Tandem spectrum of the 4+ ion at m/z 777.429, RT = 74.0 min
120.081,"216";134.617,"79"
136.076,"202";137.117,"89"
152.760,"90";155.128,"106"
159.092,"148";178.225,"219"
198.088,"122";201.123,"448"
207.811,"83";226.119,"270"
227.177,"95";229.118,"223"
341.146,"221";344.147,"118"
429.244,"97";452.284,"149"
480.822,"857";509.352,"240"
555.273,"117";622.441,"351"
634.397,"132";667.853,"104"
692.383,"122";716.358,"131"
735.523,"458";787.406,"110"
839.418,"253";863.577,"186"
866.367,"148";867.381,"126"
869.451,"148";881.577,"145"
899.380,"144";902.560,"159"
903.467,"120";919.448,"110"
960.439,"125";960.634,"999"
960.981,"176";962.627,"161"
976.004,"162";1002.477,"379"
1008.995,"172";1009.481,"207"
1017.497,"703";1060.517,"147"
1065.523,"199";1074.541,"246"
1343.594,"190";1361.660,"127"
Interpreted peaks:
mz,ion
155.128,y1
509.352,y4
622.441,y5
735.523,y6
863.577,y7
960.634,y8
480.822,y8²⁺
229.118,b2
344.147,b3
839.418,b7
1002.477,b8
1343.594,b11
1017.497,b17²⁺
716.358,b18³⁺
137.117,y1-H2O
1008.995,b17-NH3²⁺
1065.523,b18-NH3²⁺
201.123,a2
226.119,internal PQ
227.177,internal IL
341.146,internal PEN
452.284,internal LPQI
136.076,imm(Y)
Proposed peptides: {"DLDELSR(+10)YPEDK(+8)ITPENLPQILLQLK(+8)": "probable"}
Mods: a heavy SILAC label on R7, a heavy SILAC label on K12 and a heavy SILAC label on K26 | Elemental formula: C120[13C]18H226N26[15N]8O45 | Theoretical neutral mass: 3105.6808 Da | Intensity explained: 63% | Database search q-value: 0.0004 | Species: Homo sapiens | Precursor neutral mass: 3105.687 Da | Residues whose order the peaks leave open: D1-L2, E4-R7, P9-D11, K12-N17, L23-L25

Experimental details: Species sampled: Homo sapiens. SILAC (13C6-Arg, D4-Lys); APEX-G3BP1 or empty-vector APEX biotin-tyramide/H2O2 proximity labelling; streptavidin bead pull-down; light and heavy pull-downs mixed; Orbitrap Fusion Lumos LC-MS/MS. Protease used: trypsin. Data were collected with HCD fragmentation on Orbitrap Fusion Lumos.